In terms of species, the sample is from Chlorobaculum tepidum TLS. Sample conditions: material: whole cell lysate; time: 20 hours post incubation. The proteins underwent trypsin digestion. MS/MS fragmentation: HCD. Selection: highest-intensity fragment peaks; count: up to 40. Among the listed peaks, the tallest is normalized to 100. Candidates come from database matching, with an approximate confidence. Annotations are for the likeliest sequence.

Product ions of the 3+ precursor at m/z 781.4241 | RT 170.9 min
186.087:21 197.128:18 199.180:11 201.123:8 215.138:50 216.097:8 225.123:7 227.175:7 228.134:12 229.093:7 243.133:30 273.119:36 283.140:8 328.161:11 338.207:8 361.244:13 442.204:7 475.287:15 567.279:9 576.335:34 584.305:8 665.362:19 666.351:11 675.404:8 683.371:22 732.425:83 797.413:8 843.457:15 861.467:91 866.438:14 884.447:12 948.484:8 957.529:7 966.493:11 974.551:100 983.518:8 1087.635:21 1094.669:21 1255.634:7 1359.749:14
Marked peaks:
361.244 y3+ +TLK
475.287 y4+ +N
576.335 y5+ +T
675.404 y6+ +V
338.207 y6++
732.425 y7+ +G
861.467 y8+ +E
974.551 y9+ +I
1087.635 y10+ +I
1359.749 y13+ +SGQ
243.133 b2+ +EI
584.305 b5+ +INN
683.371 b6+ +V
797.413 b7+ +N
884.447 b8+ +S
983.518 b9+ +V
1255.634 b12+ +SGQ
843.457 y8-H2O+
957.529 y9-NH3+
225.123 b2-H2O+
567.279 b5-NH3+
665.362 b6-H2O+
666.351 b6-NH3+
866.438 b8-H2O+
966.493 b9-NH3+
215.138 a2+
186.087 int(GQ)
199.180 int(II-CO)
201.123 int(VT)
216.097 int(TN)
227.175 int(II)
228.134 int(IN)
229.093 int(NN)
273.119 int(SGQ)
328.161 int(NNV)
442.204 int(NNVN)
Candidates:
1. EIINNVNSVSGQIIEGVTNTLK [0.99]
Mods: none
Theoretical neutral mass: 2341.2489 Da
Precursor error: +0.7 ppm
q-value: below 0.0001
From protein: Chlorosome envelope protein H (csmH, H2VFJ1)